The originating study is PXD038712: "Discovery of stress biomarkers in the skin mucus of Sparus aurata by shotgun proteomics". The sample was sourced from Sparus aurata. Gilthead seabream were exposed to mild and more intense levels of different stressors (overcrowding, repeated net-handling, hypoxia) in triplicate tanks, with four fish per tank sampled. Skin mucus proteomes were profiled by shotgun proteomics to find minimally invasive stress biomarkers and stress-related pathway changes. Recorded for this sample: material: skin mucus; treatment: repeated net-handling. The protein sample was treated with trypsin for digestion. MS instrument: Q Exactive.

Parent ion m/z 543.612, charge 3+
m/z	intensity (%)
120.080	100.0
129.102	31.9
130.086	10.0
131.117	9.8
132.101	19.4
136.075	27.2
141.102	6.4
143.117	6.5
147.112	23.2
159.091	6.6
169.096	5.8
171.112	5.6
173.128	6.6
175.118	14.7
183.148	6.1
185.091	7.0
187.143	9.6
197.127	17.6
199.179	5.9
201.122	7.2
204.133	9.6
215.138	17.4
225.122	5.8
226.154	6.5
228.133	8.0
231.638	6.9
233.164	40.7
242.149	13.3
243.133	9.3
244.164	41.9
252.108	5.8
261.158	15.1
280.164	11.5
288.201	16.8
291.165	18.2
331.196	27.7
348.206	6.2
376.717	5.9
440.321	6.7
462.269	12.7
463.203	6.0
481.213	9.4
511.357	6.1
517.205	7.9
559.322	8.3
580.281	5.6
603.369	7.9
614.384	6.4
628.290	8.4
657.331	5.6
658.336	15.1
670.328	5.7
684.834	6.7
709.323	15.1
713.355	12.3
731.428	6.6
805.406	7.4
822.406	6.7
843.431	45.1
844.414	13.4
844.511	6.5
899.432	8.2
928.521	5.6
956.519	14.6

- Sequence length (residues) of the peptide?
  Its length is 14 residues.

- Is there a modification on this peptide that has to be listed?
  The answer is no.

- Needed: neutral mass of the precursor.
  The expression (m/z − 1.00728) × 3 evaluates to 1627.814 Da.

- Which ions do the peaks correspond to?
  147.11 = y1 +K, 204.13 = y2 +G, 291.17 = y3 +S, 713.36 = y7, 899.43 = y8 +W, 628.29 = y11++ +NNQ, 684.83 = y12++ +I, 261.16 = b2 +LF, 129.10 = y1-H2O, 130.09 = y1-NH3, 233.16 = a2, 120.08 = immonium F, 159.09 = immonium W

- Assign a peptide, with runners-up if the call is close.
  LFINNQWHDAVSGK
Probability correct: 0.99
Other contenders: -

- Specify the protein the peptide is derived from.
  aldehyde dehydrogenase (NAD(+)) (ALDH2, A0A671XID6), residues 43 to 56; it is shared, with other genes numbering 1.

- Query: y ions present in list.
  y1, y2, y3, y7, y8, y11 and y12.

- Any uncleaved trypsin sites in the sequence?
  None.

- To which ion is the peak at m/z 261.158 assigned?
  The m/z 261.158 peak is b2, meaning the first 2 residues (LF), charge 1+.